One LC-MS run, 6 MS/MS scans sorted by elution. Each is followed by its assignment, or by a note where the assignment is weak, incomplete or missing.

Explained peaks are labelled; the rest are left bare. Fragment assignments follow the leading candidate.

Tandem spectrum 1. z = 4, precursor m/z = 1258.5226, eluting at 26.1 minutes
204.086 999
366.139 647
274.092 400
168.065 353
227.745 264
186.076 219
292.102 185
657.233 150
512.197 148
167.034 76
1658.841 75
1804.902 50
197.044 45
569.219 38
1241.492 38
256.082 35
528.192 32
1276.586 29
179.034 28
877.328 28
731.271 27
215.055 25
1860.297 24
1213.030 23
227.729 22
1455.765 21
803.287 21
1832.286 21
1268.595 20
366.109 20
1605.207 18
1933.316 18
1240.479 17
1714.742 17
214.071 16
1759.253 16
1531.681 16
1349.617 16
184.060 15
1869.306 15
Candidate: unknown

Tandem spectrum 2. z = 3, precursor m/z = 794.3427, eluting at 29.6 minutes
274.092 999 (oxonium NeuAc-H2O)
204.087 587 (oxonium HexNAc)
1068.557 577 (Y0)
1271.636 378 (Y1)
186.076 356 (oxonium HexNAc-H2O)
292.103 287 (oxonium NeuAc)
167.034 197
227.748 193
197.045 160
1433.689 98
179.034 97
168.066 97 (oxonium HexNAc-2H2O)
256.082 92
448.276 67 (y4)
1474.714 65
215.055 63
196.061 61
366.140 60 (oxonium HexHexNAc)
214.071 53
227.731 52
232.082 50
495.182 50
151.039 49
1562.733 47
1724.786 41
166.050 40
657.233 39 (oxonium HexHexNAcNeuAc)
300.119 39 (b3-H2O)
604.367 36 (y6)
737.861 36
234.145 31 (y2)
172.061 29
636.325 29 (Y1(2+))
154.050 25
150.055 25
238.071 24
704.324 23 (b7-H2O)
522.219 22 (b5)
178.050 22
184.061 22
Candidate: DTTFGVTLSK with O-linked sugar of composition HexNAc2Hex2NeuAc2 (+1312.455 Da); the site is not settled
Posterior probability: 90%

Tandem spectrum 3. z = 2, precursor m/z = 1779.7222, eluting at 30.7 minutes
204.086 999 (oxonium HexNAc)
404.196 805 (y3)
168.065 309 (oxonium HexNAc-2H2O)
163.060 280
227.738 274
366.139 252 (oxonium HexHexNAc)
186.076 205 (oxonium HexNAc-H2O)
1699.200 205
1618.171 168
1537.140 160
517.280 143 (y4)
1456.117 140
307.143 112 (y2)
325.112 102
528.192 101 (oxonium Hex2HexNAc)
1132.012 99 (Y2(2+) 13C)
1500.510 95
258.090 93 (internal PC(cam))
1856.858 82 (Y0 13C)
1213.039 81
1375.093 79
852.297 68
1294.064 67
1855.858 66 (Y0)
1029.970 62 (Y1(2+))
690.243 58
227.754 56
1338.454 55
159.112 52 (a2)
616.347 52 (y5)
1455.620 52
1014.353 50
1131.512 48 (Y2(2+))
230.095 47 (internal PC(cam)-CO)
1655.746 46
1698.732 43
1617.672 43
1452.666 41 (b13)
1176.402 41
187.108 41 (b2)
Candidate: SVEFTSC(cam)N(HexNAc2Hex8)DTVVIPC(cam)K
Posterior probability: 90%
Molecular formula: C142H232N22O78S2
Residues whose order the peaks leave open: S1-V2, E3-V11, C15-K16

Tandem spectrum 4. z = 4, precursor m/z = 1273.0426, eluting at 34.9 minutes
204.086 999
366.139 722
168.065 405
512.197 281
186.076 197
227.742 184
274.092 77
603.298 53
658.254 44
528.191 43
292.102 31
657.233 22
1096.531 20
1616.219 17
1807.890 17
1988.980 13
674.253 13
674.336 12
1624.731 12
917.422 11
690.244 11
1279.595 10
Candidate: not identified

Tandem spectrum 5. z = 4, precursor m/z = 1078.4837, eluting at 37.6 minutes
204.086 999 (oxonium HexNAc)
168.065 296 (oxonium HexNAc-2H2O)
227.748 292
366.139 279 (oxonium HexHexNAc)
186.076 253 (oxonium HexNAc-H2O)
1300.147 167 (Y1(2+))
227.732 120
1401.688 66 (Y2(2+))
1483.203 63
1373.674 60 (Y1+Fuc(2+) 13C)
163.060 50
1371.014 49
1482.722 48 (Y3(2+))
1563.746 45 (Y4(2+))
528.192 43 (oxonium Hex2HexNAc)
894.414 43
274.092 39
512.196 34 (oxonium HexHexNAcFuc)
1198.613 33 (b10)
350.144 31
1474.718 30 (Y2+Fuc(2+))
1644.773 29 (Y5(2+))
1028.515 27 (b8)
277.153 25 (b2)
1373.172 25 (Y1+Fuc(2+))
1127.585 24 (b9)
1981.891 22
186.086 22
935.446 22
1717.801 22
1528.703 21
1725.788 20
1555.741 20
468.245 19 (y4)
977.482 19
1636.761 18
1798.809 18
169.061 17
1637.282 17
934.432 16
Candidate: YIITWDHVVALSNESTVTGYK plus an N-glycan near 1915 Da; its composition is open
Posterior probability: 90%

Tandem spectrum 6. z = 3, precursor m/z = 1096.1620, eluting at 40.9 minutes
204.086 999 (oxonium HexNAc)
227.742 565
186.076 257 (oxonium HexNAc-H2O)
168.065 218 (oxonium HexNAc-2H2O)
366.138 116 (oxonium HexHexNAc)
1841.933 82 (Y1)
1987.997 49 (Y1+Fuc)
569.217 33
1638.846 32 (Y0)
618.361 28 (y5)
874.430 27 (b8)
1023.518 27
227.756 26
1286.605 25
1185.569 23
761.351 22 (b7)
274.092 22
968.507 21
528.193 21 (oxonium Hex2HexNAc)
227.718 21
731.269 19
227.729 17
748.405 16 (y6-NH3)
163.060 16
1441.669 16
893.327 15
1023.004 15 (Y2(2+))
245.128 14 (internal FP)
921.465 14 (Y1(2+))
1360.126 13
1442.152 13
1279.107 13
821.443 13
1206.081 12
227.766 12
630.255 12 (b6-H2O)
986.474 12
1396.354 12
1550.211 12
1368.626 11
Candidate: MTQESALIFPFLN(HexNAc5Hex3Fuc1)K
Posterior probability: 90%
Molecular formula: C140H224N22O65S
Residues whose order the peaks leave open: M1-L7, P10-K14

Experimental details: Proteins were proteolysed with trypsin. How were the ions fragmented? By HCD.